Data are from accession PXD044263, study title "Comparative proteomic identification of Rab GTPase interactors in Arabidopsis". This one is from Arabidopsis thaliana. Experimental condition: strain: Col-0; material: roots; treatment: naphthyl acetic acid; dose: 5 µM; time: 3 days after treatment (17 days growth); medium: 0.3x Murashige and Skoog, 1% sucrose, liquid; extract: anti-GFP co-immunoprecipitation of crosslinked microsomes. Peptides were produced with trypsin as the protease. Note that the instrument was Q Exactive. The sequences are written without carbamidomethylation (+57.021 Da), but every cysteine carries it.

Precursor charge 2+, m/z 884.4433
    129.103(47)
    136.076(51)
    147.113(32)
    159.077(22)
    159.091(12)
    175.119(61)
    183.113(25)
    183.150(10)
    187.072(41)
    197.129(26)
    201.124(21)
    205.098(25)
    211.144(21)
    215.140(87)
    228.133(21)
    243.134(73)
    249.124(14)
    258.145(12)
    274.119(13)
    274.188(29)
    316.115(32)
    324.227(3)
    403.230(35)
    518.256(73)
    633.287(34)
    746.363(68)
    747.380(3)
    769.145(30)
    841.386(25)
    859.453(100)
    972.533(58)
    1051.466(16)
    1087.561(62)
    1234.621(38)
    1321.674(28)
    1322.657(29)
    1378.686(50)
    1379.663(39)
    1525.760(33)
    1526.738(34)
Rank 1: IEFGSFDILLDDEVR, very strong
Molecular formula: C80H122N18O27
Theoretical neutral mass: 1766.8727 Da
Bonds covered: 13 of 14
Precursor neutral mass: 1766.872 Da
Assignments: 175.119 is y1 | 205.098 is int(FG) | 215.140 is a2 | 243.134 is b2 | 274.188 is y2 | 403.230 is y3 | 518.256 is y4 | 633.287 is y5 | 746.363 is y6 | 859.453 is y7 | 972.533 is y8 | 1087.561 is y9 | 1234.621 is y10 | 1321.674 is y11 | 1378.686 is y12 | 1525.760 is y13